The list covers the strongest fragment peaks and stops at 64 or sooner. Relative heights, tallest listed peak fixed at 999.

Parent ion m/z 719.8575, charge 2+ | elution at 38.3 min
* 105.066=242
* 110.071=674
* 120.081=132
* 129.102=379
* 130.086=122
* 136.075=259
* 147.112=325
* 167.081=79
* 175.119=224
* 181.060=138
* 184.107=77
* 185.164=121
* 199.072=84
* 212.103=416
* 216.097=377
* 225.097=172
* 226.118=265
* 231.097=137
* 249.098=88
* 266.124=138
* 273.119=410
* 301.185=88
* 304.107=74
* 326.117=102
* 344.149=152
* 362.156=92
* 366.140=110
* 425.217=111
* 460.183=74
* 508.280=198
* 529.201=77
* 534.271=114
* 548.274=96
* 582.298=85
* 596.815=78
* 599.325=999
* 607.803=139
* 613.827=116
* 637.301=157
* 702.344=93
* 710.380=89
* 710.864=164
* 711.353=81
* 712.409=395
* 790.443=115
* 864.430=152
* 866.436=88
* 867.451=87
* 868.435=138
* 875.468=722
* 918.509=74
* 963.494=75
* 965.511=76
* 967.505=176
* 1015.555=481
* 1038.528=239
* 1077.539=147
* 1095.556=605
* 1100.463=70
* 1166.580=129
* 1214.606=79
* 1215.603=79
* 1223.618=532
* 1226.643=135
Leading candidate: SHHNVGGLPDFMK [fairly high, 90%]
Modified residues: none
Matched intensity: 23%
Backbone bonds with an ion: 7 of 12
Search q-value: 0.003
Observed mass: 1437.700 Da
Residues the ladder does not order: S1-H2, G6-L8, P9-D10, F11-M12
Assignments: 110.07 is immonium H; 120.08 is immonium F; 129.10 is y1-18; 130.09 is y1-17; 147.11 is y1; 225.10 is b2; 344.15 is b3-18; 362.16 is b3; 425.22 is y3; 607.80 is y11(2+); 637.30 is y5; 864.43 is y8; 963.49 is y9; 1077.54 is y10; 1214.61 is y11; 1215.60 is y11 isotope
Probable second peptide in the scan: SQGAGYYLPNNVR (2+, m/z 719.86): 175.12 is y1; 216.10 is b2; 273.12 is b3; 599.33 is y5; 712.41 is y6; 875.47 is y7; 1038.53 is y8; 1095.56 is y9; 1223.62 is y11

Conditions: The sample was prepared from Maribacter sp. MAR_2009_72. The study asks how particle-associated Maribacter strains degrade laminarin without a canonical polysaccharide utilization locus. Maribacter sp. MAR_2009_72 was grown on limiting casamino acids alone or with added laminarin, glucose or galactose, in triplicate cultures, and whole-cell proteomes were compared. Enzyme used for proteolysis: trypsin. Recorded with HCD fragmentation (instrument: Q Exactive HF).